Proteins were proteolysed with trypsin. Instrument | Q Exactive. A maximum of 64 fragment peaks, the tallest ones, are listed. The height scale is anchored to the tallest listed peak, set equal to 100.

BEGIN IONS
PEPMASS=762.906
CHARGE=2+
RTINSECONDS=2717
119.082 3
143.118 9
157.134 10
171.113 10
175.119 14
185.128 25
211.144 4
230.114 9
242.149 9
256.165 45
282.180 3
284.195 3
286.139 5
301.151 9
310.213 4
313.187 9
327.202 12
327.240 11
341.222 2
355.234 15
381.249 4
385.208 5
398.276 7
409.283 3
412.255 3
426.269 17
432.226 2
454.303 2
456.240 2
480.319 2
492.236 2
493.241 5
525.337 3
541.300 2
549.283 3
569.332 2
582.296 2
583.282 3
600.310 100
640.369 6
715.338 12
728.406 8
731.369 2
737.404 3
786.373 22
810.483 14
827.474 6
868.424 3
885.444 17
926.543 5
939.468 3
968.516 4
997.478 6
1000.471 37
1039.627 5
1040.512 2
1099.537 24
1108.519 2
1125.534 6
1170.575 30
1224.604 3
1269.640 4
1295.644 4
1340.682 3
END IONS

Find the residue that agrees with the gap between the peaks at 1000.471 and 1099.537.
Between the peaks lies a gap of 99.066, matching valine (V), for which the residue mass is 99.068.

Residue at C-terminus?
Arginine, R.

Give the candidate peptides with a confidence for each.
ALAVAVDVADPAGAER
Estimated confidence: almost certain, 99%

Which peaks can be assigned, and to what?
175.12	y1
600.31	y6
715.34	y7
786.37	y8
885.44	y9
1000.47	y10
1099.54	y11
1170.58	y12
1269.64	y13
1340.68	y14
185.13	b2
256.17	b3
355.23	b4
426.27	b5
525.34	b6
640.37	b7
582.30	y6-H2O
583.28	y6-NH3
868.42	y9-NH3
157.13	a2
327.24	a4
398.28	a5
143.12	AV-CO internal
171.11	AV internal
242.15	AVA internal
284.20	LAV internal
286.14	AVD internal
385.21	VAVD internal

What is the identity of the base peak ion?
mz=600.310; ion=y6; description=the last 6 residues (PAGAER), charge 1+

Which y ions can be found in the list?
y1, y6, y7, y8, y9, y10, y11, y12, y13 and y14.